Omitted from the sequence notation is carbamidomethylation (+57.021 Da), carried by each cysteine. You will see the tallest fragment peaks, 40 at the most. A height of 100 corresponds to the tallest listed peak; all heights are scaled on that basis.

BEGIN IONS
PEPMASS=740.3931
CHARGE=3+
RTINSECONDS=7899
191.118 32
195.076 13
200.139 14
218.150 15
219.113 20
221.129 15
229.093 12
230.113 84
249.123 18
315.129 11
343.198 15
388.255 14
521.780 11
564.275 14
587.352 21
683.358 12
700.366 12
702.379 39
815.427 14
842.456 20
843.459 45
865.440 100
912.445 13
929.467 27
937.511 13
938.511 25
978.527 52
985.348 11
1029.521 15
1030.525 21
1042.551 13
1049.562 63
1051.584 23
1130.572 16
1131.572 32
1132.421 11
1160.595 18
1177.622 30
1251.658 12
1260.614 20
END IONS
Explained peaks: 200.139 (y2-H2O) | 218.150 (y2) | 229.093 (internal NN) | 230.113 (b2) | 315.129 (internal DAQ) | 343.198 (b3) | 388.255 (y4) | 587.352 (y6) | 702.379 (y7) | 815.427 (b8) | 865.440 (y8) | 912.445 (b9-NH3) | 929.467 (b9) | 978.527 (y9) | 1042.551 (b10) | 1049.562 (y10) | 1160.595 (y11-NH3) | 1177.622 (y11)
Putative IDs:
#1 TQIGSTINNLQAIYDAQAVAK (0.99)
Mass error: -0.9 ppm
Explained intensity: 57%
Taxon: Aquifex aeolicus
Residues the ladder does not order: T1-Q2, G4-N8, A16-Q17, A18-V19, A20-K21

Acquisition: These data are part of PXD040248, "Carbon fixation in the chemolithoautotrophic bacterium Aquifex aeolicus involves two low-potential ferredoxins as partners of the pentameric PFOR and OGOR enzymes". The sample derives from Aquifex aeolicus. Recorded for this sample: strain: VF5; material: cells; medium: SME mineral medium with thiosulfate under H2/CO2; time: late exponential phase; extract: total protein extract (5% SDS), S-Trap digestion. Protein cleavage by trypsin. Spectra from Q Exactive, fragmentation method HCD.